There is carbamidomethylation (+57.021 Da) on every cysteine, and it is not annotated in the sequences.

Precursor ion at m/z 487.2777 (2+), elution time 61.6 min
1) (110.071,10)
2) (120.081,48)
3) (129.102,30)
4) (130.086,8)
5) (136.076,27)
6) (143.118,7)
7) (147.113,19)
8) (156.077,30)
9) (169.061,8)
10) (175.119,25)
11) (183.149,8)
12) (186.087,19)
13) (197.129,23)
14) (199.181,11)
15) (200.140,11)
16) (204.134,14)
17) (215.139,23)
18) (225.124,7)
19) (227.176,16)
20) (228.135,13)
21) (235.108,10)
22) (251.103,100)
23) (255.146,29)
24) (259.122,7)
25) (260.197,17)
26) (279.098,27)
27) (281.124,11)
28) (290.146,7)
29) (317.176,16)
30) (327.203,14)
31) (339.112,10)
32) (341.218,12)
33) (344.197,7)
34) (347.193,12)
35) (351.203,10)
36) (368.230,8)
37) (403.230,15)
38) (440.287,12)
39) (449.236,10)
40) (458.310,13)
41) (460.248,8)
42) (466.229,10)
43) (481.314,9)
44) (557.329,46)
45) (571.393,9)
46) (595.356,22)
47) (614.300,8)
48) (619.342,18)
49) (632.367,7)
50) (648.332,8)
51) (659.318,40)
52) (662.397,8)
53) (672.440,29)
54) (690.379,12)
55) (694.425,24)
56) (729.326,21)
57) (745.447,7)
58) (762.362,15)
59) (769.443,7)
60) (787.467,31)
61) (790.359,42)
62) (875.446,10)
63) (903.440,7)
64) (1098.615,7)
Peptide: WDTLLAVR (high)
Chemical formula: C45H72N12O12
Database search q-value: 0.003
Neutral mass: 972.541 Da
Fragment ions:
175.119: y1+
458.310: y4+
571.393: y5+
672.440: y6+
787.467: y7+

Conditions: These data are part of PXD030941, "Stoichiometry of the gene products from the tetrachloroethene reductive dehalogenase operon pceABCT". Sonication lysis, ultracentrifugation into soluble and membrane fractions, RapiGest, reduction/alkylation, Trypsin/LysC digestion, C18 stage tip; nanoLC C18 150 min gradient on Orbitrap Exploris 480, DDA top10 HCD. The peptides come from proteins digested with trypsin. Spectra were acquired on Orbitrap Exploris 480.